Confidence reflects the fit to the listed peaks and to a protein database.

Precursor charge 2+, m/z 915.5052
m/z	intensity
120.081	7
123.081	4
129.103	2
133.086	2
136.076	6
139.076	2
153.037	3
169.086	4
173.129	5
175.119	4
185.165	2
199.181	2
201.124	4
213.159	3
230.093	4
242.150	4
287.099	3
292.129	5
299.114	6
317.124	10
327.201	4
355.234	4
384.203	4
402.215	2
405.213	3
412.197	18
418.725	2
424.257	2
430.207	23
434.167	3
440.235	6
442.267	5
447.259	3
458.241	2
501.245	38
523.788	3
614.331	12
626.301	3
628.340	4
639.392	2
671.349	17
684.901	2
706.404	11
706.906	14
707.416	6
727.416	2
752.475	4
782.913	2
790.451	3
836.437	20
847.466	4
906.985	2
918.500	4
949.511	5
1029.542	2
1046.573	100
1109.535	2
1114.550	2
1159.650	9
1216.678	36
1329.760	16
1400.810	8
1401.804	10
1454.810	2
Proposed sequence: (+43.01)-WSLALGLPLPLGEHAGR
Conf.: almost certain
Also possible: nothing close
Modifications: carbamylation on the N-terminus
Elemental formula: C84H132N24O22
Calculated monoisotopic mass: 1828.9948 Da
Precursor error: +0.6 ppm
Matched intensity: 74%
Species: Homo sapiens
Observed mass: 1828.996 Da
Order not fixed by the main ion series: P10-L11, G12-E13, H14-G16
Annotation:
SL-CO internal 173.129
y1+ 175.119
SL internal 201.124
b1+ 230.093
ALG internal 242.150
b2-H2O+ 299.114
b2+ 317.124
LALG internal 355.234
a3+ 402.215
b3-H2O+ 412.197
y8++ 418.725
b3+ 430.207
y4+ 440.235
b4+ 501.245
y10++ 523.788
b5+ 614.331
y6+ 626.301
b6+ 671.349
y8+ 836.437
parent-NH3++ 906.985
y9+ 949.511
y10-NH3+ 1029.542
y10+ 1046.573
y11+ 1159.650
y12+ 1216.678
y13+ 1329.760
y14+ 1400.810
y14+ 13C 1401.804

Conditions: Taxonomy: Homo sapiens. Sample conditions: run type: fraction series; strain: HEK293; material: cells; fraction: 09. The digest was prepared with trypsin. MS2 fragmentation method: HCD.